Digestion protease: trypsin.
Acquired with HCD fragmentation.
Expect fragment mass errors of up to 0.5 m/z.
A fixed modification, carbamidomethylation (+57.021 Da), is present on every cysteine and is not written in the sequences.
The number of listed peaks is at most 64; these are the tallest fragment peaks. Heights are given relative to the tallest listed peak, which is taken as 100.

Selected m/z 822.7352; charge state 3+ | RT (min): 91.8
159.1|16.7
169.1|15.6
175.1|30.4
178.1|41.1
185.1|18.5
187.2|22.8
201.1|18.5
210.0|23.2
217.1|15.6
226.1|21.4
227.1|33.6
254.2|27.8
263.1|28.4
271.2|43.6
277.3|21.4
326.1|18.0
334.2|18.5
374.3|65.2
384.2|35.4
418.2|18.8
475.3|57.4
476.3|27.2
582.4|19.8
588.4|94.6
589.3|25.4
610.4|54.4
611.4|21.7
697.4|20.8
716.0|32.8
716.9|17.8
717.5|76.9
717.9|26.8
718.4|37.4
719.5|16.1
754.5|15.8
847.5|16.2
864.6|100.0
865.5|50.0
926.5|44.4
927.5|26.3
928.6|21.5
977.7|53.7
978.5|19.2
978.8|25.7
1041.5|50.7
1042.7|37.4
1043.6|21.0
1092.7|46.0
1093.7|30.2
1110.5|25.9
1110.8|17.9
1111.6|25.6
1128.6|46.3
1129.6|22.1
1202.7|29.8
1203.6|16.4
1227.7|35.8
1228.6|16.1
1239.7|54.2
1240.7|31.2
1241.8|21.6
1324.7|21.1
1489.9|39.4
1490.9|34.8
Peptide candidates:
* NRIPESGGDN[Deamidated]SVFDIFELTGAAR - weak
* NRLPESGGDN[Deamidated]SVFDIFELTGAAR - weak
Precursor neutral mass: 2465.184 Da
Interpreted peaks for the leading candidate:
y1	175.1
y3++	159.1
y4	374.3
y5	475.3
y6	588.4
y7	717.5
y8	864.6
y9	977.7
y10	1092.7
y11	1239.7
b2	271.2
b3	384.2
b5	610.4
b6	697.4
b7	754.5
b9	926.5
b10	1041.5
b11	1128.6
b12	1227.7
b14	1489.9
y8-NH3	847.5
b2-NH3	254.2
a5	582.4
y6 M+1	589.3
b5 M+1	611.4
y8 M+1	865.5
b9 M+1	927.5
b10 M+1	1042.7
y10 M+1	1093.7
b11 M+1	1129.6
b12 M+1	1228.6
y11 M+1	1240.7
b14 M+1	1490.9